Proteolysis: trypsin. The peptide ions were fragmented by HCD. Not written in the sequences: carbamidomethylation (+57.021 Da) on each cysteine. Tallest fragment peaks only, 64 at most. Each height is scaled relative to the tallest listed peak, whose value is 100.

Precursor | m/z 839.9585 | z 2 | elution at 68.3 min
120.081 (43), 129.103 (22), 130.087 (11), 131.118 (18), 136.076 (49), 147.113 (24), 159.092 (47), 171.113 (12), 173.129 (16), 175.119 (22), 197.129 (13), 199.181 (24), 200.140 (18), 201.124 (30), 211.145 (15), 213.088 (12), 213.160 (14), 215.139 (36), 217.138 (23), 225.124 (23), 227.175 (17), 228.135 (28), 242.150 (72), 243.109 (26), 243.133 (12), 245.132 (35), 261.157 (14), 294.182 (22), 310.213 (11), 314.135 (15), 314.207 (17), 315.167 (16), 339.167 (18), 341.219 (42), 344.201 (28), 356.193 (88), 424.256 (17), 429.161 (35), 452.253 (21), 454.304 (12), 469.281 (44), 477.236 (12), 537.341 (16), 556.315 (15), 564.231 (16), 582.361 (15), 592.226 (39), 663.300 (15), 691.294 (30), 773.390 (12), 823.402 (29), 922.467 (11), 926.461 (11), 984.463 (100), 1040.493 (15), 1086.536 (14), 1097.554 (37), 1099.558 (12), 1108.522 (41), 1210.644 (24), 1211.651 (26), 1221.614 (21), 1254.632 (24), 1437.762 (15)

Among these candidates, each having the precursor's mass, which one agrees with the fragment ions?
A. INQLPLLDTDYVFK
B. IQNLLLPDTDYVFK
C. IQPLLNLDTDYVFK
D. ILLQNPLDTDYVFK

IQNLLLPDTDYVFK, candidate B.

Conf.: 99%
Fragment matches: {"imm F": 120.081, "y(1)-H2O": 129.103, "y(1)-NH3": 130.087, "imm Y": 136.076, "y(1)": 147.113, "b(2)-NH3": 225.124, "b(2)": 242.150, "y(2)": 294.182, "int PDT": 314.135, "b(3)-NH3": 339.167, "int NLL": 341.219, "b(3)": 356.193, "int PDTD": 429.161, "b(4)-NH3": 452.253, "int NLLL": 454.304, "b(4)": 469.281, "y(4)": 556.315, "b(5)": 582.361, "int PDTDY": 592.226, "int PDTDYV": 691.294, "y(8)": 984.463, "y(9)": 1097.554, "y(10)": 1210.644, "y(10) M+1": 1211.651, "y(12)": 1437.762}